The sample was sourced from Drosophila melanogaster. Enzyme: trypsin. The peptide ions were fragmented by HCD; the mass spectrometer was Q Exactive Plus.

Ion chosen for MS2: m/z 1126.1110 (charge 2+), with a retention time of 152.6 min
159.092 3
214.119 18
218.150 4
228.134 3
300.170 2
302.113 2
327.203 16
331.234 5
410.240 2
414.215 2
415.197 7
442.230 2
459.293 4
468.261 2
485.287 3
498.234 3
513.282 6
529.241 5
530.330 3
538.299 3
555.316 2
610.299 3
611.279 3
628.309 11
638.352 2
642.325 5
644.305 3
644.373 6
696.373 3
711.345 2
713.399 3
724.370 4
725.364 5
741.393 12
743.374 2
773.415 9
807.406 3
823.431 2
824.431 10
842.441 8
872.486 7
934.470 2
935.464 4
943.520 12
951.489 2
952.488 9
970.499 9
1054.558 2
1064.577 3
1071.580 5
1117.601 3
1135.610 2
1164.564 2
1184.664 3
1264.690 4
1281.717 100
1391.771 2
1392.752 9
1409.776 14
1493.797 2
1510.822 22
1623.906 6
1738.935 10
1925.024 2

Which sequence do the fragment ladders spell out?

At charge 2+, a precursor m/z of 1126.1110 gives a neutral mass of 2250.207 Da.

We read the y series from the C-terminus, starting from water plus a proton (19.018):
y2 218.150: +199.132 = a gap consistent with A + K
y3 331.234: +113.084 = L/I
y4 459.293: +128.059 = Q
y5 530.330: +71.037 = A
y6 644.373: +114.043 = N
y7 773.415: +129.042 = E
y8 872.486: +99.071 = V
y9 943.520: +71.034 = A
y10 1071.580: +128.060 = Q
y11 1184.664: +113.084 = L/I
y12 1281.717: +97.053 = P
y13 1409.776: +128.059 = Q
y14 1510.822: +101.046 = T
y15 1623.906: +113.084 = L/I
y16 1738.935: +115.029 = D
y17 1925.024: +186.089 = W
Whole peptide (MH+) minus the last y ion: 326.19 = a gap (residues unknown)

b series (read from the N-terminus; start 1.007, a proton):
b2 214.119: +213.112 = a gap consistent with G + R, or N + V
b3 327.203: +113.084 = L/I
b4 513.282: +186.079 = W
b5 628.309: +115.027 = D
b6 741.393: +113.084 = L/I
b7 842.441: +101.048 = T
b8 970.499: +128.058 = Q

These steps get as far as [gap 213.112]LWDLTQPLQAVENAQL[gap 199.132], leaving the gaps open. Any L could be I.

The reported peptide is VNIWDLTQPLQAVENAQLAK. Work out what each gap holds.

VN weighs 213.111, for the gap of 213.112.
AK weighs 199.132, for the gap of 199.132.
The whole peptide comes to 2250.201 Da, against 2250.207 measured.

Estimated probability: 0.99
Interpreted peaks: imm. W 159.092 | b2 214.119 | y2 218.150 | internal NI 228.134 | internal IW 300.170 | internal WD 302.113 | b3 327.203 | y3 331.234 | internal PLQA 410.240 | internal NIW 414.215 | internal IWD 415.197 | y4 459.293 | a4 485.287 | b4 513.282 | internal NIWD 529.241 | y5 530.330 | b5-H2O 610.299 | b5-NH3 611.279 | b5 628.309 | internal PLQAVE 638.352 | y6 644.373 | a6 713.399 | b6-NH3 724.370 | b6 741.393 | y7 773.415 | b7-H2O 824.431 | b7 842.441 | y8 872.486 | y9 943.520 | b8-H2O 952.488 | b8 970.499 | y10-NH3 1054.558 | y10 1071.580 | parent-NH3 2+ 1117.601 | y11 1184.664 | y12-NH3 1264.690 | y12 1281.717 | y13-H2O 1391.771 | y13-NH3 1392.752 | y13 1409.776 | y14-NH3 1493.797 | y14 1510.822 | y15 1623.906 | y16 1738.935 | y17 1925.024